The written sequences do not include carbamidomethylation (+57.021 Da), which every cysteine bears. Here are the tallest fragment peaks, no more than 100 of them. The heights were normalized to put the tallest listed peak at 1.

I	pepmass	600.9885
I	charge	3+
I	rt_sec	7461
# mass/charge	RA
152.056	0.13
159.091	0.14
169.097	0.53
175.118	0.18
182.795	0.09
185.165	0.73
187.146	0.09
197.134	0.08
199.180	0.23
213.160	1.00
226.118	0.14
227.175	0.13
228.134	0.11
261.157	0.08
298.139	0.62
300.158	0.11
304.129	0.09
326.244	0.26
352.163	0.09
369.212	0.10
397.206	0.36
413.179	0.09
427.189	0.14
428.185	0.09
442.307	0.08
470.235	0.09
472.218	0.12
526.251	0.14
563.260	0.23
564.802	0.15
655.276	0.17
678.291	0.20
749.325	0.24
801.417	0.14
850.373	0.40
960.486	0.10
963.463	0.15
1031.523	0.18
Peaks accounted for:
| m/z | ion |
|---|---|
| 175.118 | y(1) |
| 185.165 | a(2) |
| 213.160 | b(2) |
| 228.134 | internal VGA |
| 563.260 | y(4) |
| 678.291 | y(5) |
| 749.325 | y(6) |
| 850.373 | y(7) |
| 963.463 | y(8) |
Match: LVDVGAVALITADEQMR 90%
PTMs: none
Elemental formula: C77H133N21O26S
Bonds covered: 7 of 16
Protein: Acetyl-coenzyme A synthetase (acsA, Q1LL27)

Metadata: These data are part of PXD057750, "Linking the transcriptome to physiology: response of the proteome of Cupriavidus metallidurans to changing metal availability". Source organism: Cupriavidus metallidurans CH34. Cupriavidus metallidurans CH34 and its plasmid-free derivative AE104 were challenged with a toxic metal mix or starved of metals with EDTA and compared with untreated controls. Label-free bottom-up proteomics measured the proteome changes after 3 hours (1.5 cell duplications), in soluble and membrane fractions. Recorded for this sample: medium: Tris-buffered mineral salt medium with sodium gluconate. The protein sample was treated with trypsin for digestion. Spectra were acquired by HCD fragmentation; the instrument was Orbitrap Exploris 480.